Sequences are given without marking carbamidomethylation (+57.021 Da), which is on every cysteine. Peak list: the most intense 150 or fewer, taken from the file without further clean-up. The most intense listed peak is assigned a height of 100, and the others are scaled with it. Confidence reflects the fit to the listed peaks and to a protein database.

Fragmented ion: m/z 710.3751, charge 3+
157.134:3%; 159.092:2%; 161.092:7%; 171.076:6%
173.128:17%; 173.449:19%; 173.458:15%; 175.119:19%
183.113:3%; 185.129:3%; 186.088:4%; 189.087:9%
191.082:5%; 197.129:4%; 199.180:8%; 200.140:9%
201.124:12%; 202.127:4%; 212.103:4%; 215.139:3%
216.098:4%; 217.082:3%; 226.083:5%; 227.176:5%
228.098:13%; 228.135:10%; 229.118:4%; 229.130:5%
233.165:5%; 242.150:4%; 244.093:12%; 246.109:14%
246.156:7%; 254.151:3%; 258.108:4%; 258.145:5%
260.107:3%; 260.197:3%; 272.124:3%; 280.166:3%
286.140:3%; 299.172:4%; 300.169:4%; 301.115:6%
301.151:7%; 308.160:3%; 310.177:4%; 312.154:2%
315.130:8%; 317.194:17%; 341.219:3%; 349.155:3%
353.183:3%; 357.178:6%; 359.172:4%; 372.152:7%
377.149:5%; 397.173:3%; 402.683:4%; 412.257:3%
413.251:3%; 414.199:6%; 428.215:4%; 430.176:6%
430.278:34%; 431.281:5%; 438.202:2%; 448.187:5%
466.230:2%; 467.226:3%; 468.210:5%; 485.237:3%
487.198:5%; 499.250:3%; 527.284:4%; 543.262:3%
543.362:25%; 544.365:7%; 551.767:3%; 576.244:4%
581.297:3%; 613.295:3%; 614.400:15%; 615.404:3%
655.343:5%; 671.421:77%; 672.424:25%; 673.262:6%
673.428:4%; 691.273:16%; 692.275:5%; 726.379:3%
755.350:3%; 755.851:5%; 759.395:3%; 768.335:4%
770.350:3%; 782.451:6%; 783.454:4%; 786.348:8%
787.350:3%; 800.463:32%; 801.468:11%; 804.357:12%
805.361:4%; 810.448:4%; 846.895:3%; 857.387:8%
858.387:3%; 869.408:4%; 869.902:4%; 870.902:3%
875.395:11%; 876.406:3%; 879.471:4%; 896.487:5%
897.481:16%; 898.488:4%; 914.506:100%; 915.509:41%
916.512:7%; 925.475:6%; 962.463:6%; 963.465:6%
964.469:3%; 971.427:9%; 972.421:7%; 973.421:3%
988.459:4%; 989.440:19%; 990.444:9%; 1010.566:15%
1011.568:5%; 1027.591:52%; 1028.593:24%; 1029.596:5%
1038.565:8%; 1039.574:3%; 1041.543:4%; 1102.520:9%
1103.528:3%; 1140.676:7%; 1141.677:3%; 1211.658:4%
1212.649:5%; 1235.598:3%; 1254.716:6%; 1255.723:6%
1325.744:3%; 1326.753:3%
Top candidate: TSGMAGADLANILNEGAILAAR
Confidence: 0.99
Precursor error: +4.1 ppm
Explained intensity: 77%
Measured neutral mass: 2128.103 Da
Labelled peaks: y9 (914.51); y7 (671.42); y10 (1027.59); y9 M+1 (915.51); y4 (430.28); y8 (800.46); y7 M+1 (672.42); y5 (543.36); y10 M+1 (1028.59); y1 (175.12); b11 (989.44); y3 (317.19); y9-NH3 (897.48); b8 (691.27); y10-NH3 (1010.57); y6 (614.40); b3 (246.11); b3-H2O (228.10); int DL-CO (201.12); b9 (804.36); int NE (244.09); b10 (875.40); y8 M+1 (801.47); int NI (228.14); b12 (1102.52); b11 M+1 (990.44); b11-H2O (971.43); int NI-CO (200.14); b2 (189.09); b9-H2O (786.35); b10-H2O (857.39); int AGAD (315.13); int IL-CO (199.18); y5 M+1 (544.37); int NEGA (372.15); y11 (1140.68); y2 (246.16); y9 M+2 (916.51); a2 (161.09); y8-H2O (782.45); b5-H2O (430.18); b2-H2O (171.08); y12 (1254.72); int DLAN (414.20); int NEG (301.12); y12 M+1 (1255.72); int LNE (357.18); b8-H2O (673.26); b8 M+1 (692.28); b4 (377.15); b6-H2O (487.20); b5 (448.19); y10-NH3 M+1 (1011.57); y10 M+2 (1029.60); y4 M+1 (431.28); y2-NH3 (229.13); y9-H2O (896.49); int NE-H2O (226.08); int IL (227.18); y7 M+2 (673.43); int AN (186.09); int GAI (242.15); int DL (229.12); int LAN (299.17); y3-NH3 (300.17); int NE-CO (216.10); y8-H2O M+1 (783.45); b7 (576.24); b9 M+1 (805.36); int EGA (258.11); int DL-CO M+1 (202.13); y9-NH3 M+1 (898.49); y6 M+1 (615.40); y11 M+1 (1141.68); b12 M+1 (1103.53); int LA-CO (157.13); y4-NH3 (413.25); a4 (349.16); y13 (1325.74); y13 M+1 (1326.75); int LA (185.13); int NIL (341.22); b9-H2O M+1 (787.35); int GMA (260.11); b10-H2O M+1 (858.39); int LANI (412.26)

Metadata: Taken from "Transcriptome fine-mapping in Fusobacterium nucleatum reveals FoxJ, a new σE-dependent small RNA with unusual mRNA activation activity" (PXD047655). The material is from Fusobacterium nucleatum subsp. nucleatum ATCC 23726. The sample: strain: ATCC 23726; material: cells; genome: NZ_CP028109.1. Cleaved with trypsin. Mass spectrometer Orbitrap Fusion, fragmentation HCD.